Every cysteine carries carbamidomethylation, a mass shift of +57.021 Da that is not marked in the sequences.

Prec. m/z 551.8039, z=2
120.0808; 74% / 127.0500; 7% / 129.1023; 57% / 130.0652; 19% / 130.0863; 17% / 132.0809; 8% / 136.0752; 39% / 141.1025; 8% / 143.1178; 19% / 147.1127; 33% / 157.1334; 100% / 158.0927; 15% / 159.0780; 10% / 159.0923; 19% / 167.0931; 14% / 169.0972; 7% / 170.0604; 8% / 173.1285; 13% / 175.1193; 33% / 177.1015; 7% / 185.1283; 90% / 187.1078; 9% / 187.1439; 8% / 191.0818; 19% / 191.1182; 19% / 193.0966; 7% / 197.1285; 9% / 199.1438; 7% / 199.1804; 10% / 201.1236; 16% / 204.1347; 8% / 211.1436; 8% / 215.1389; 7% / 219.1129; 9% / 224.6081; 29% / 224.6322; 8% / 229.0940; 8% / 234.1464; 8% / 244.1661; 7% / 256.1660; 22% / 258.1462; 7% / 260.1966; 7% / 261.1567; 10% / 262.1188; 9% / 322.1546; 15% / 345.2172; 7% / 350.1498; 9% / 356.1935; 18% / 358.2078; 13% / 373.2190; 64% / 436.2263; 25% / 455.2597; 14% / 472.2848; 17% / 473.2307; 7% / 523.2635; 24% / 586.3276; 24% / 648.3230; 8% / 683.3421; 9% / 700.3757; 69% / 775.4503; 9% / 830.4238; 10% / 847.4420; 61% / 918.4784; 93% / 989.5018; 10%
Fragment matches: y1 175.1193; y3 373.2190; y4 472.2848; y5 586.3276; y6 700.3757; y7 847.4420; y8 918.4784; b2 185.1283; b3 256.1660; y1-NH3 158.0927; y3-NH3 356.1935; y4-NH3 455.2597; y6-NH3 683.3421; y7-NH3 830.4238; a2 157.1334; internal AF-CO 191.1182; internal VP 197.1285; internal AF 219.1129; internal NN 229.0940; internal FN 262.1188; imm(F) 120.0808
Candidate: ALAFNNVPTR 99%
Modifications: none; Molecular formula: C49H79N15O14; Precursor error: +0.1 ppm; Cleavages seen: 7 of 9; Precursor neutral mass: 1101.593 Da; Order taken from the database: A1-L2, P8-T9

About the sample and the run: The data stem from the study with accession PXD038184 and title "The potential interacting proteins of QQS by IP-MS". Organism of origin: Arabidopsis thaliana. Experimental condition: material: anthers; time: flower stage 12-15; extract: immunoprecipitate. Cleaved with trypsin. These are HCD spectra acquired on LTQ.